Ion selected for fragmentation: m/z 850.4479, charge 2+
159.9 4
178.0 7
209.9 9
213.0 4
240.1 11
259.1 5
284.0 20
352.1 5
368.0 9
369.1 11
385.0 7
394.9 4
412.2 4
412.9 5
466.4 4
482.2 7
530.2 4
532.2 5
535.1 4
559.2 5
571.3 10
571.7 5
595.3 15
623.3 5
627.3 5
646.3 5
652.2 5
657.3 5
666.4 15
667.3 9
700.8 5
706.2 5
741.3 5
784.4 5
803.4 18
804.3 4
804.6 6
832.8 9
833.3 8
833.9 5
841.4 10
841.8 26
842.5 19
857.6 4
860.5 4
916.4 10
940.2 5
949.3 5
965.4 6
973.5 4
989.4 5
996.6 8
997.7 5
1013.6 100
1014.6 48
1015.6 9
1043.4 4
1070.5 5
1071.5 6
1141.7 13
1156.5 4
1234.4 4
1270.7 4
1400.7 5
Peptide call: [Carbamidomethyl]-QDEEKPLHALLHGR
Chance of being right: 65%
Other possibilities: QD[Carbamidomethyl]EEKPLHALLHGR [10%]
Too few site-determining ions to place the modification firmly.
Neutral mass: 1698.881 Da
Labelled peaks (top candidate):
  284.0 b2-NH3
  352.1 y3-NH3
  369.1 y3
  412.2 b3-H2O
  412.9 b3-NH3
  482.2 y4
  559.2 b4
  571.3 y10 2+
  595.3 y5
  666.4 y6
  784.4 b6
  803.4 y7
  804.3 y7 isotope
  841.4 prec-H2O 2+
  916.4 y8
  996.6 y9-NH3
  997.7 y9-NH3 isotope
  1013.6 y9
  1014.6 y9 isotope
  1141.7 y10
  1270.7 y11

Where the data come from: Enzyme used for proteolysis: trypsin. The data were collected using HCD fragmentation. Expect fragment mass errors of up to 0.5 m/z.